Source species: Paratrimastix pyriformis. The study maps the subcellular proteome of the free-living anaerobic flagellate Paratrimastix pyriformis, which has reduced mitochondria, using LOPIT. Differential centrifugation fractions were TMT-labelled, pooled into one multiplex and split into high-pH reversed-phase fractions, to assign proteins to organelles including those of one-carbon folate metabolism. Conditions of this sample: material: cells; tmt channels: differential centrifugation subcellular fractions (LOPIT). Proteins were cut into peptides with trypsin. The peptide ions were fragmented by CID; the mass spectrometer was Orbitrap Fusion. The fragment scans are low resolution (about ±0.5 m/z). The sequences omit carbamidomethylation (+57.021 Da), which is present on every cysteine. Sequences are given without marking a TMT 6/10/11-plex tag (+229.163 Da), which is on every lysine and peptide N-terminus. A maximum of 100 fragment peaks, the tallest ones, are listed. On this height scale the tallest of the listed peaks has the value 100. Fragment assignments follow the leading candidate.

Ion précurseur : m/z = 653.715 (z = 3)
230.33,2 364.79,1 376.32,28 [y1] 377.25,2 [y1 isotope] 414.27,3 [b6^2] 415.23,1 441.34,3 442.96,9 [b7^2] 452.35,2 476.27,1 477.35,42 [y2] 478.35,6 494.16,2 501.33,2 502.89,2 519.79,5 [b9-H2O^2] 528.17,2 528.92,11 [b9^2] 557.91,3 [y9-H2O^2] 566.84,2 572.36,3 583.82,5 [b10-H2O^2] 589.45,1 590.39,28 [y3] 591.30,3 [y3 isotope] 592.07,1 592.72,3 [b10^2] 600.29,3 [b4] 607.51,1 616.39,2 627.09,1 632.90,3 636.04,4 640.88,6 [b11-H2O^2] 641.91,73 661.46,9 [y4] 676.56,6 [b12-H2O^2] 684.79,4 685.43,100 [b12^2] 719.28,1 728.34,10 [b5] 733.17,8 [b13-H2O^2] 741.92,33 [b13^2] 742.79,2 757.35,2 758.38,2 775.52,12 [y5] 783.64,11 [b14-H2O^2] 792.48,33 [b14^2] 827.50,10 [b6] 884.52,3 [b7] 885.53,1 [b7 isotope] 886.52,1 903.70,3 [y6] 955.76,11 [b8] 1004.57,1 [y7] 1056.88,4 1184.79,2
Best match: GVDVQVGATQNALTK [99%]
PTMs: only the fixed ones
Calculated mass: 1958.1202 Da
Backbone bonds with an ion: 11 of 14
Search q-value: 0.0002
Observed mass: 1958.123 Da
Order not shown by the fragments: G1-V4